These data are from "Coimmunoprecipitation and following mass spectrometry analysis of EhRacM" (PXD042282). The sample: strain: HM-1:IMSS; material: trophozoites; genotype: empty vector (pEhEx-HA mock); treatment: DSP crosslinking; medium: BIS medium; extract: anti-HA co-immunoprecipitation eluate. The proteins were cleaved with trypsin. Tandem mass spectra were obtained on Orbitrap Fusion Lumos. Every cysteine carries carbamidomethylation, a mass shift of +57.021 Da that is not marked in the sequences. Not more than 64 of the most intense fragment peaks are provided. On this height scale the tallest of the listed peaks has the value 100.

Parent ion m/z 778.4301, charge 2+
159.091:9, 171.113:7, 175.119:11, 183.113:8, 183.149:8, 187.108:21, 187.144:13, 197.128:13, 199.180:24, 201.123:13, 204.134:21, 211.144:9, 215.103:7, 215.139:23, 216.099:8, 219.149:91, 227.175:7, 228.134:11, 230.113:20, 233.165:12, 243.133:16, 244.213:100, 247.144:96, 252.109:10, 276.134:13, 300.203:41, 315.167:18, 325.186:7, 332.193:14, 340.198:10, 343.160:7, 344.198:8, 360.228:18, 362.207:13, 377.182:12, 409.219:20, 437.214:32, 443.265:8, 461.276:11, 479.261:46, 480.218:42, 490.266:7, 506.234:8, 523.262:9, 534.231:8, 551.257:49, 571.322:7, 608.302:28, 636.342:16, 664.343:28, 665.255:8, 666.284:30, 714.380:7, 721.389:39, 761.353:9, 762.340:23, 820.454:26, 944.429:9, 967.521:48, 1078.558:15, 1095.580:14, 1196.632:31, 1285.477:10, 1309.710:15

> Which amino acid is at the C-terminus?
K (lysine).

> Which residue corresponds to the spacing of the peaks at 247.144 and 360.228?
The step is 113.084; leucine or isoleucine (L/I) has residue mass 113.084 and matches it.

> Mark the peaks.
204.134 -> y_2 +GK, 332.193 -> y_3 +Q, 479.261 -> y_4 +F, 608.302 -> y_5 +E, 721.389 -> y_6 +L, 820.454 -> y_7 +V, 967.521 -> y_8 +F, 1095.580 -> y_9 +Q, 1196.632 -> y_10 +T, 1309.710 -> y_11 +L, 247.144 -> b_2 +VF, 360.228 -> b_3 +L, 461.276 -> b_4 +T, 187.108 -> y_2-NH3, 315.167 -> y_3-NH3, 1078.558 -> y_9-NH3, 443.265 -> b_4-H2O, 571.322 -> b_5-H2O, 219.149 -> a_2, 187.144 -> internal-LT-CO, 197.128 -> internal-LT-H2O, 215.139 -> internal-LT, 230.113 -> internal-TQ, 243.133 -> internal-LE, 276.134 -> internal-QF, 344.198 -> internal-FLT-H2O, 362.207 -> internal-FLT, 377.182 -> internal-TQF, 490.266 -> internal-FLTQ

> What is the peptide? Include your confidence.
VFLTQFVLEFQGK - 0.99

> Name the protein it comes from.
Calcium-regulated actin-bundling protein C-terminal domain-containing protein (EHI_103860, C4LVM8), residues 22 to 34.

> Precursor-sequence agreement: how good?
Error in ppm: +0.7 (calculated m/z 778.4296).

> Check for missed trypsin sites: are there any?
None were missed.

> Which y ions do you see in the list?
y2, y3, y4, y5, y6, y7, y8, y9, y10 and y11.